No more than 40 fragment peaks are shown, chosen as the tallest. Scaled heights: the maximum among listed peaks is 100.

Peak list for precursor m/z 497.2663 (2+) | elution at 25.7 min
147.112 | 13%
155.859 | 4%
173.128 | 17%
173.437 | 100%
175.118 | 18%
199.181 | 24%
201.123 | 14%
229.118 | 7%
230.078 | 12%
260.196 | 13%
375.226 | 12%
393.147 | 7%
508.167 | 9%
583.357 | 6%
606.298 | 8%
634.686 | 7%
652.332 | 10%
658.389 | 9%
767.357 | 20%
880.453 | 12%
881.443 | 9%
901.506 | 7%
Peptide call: ILDNYDLK [0.99]
Theoretical neutral mass: 992.5179 Da | Precursor mass error: +0.2 ppm | Matched intensity: 34% | Cleavages seen: 6 of 7 | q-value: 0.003 | Protein match: Aspartate-semialdehyde dehydrogenase (asd, Q17ZW9) | Location: 217-224 | Taxon: Clostridioides difficile | Precursor neutral mass: 992.518 Da | Order not fixed by the main ion series: N4-Y5
Labelled peaks: 199.181 (a2) | 767.357 (y6) | 260.196 (y2) | 147.112 (y1) | 880.453 (y7) | 375.226 (y3) | 652.332 (y5) | 508.167 (internal DNYD)

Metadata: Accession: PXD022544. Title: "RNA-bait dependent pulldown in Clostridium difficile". Source species: Clostridioides difficile 630. Recorded for this sample: strain: 630; material: cell lysate; extract: RNA-bait pull-down eluate (streptavidin beads). The digesting enzyme was trypsin. The fragmentation method was HCD, and the measurements were made on Orbitrap Fusion.